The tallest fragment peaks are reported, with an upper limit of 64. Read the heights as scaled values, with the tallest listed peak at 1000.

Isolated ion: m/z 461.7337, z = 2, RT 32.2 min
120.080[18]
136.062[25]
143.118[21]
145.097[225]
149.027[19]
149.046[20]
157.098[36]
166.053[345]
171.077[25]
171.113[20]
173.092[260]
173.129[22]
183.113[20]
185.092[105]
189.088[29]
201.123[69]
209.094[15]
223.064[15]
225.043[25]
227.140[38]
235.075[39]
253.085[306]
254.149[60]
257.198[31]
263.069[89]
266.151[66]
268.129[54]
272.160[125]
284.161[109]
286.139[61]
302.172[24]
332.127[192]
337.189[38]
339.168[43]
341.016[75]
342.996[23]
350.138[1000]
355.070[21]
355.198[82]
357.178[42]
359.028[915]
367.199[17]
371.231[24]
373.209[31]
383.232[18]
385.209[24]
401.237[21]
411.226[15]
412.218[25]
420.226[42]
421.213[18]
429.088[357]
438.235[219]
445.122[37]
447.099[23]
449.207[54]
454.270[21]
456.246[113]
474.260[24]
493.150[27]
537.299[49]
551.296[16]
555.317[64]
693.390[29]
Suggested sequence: TAVTTVPSM[+15.9949] 0.99
Calculated mass: 921.4477 Da
Precursor mass error: +5.5 ppm
Explained intensity: 59%
Cleavages seen: 7 of 8
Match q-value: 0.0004
Species: Homo sapiens
Measured neutral mass: 921.453 Da
Peak labels:
int AV-CO: 143.12
a2: 145.10
int PS-CO: 157.10
y1: 166.05
int AV: 171.11
b2: 173.09
int VT-CO: 173.13
int VT-H2O: 183.11
int PS: 185.09
y2-CH4SO: 189.09
int VT: 201.12
y2-H2O: 235.08
y2: 253.09
b3-H2O: 254.15
int VPS-H2O: 266.15
b3: 272.16
int VPS: 284.16
y3-CH4SO: 286.14
int VTT: 302.17
y3-H2O: 332.13
y3: 350.14
b4-H2O: 355.20
b4: 373.21
y4-CH4SO: 385.21
int VTTV: 401.24
y4: 449.21
b5-H2O: 456.25
b5: 474.26
b6-H2O: 555.32

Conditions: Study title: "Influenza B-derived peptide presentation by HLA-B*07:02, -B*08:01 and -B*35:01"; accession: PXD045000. Taxonomy: Homo sapiens. The sample: strain: C1R.B*35:01; material: B-lymphoblastoid cells; genotype: transfected with HLA-B*35:01; treatment: uninfected; extract: HLA class I peptides immunopurified with W6/32 antibody; fraction: pool 4. Take into account that no protease digestion was applied to these peptides. Spectra from Q Exactive.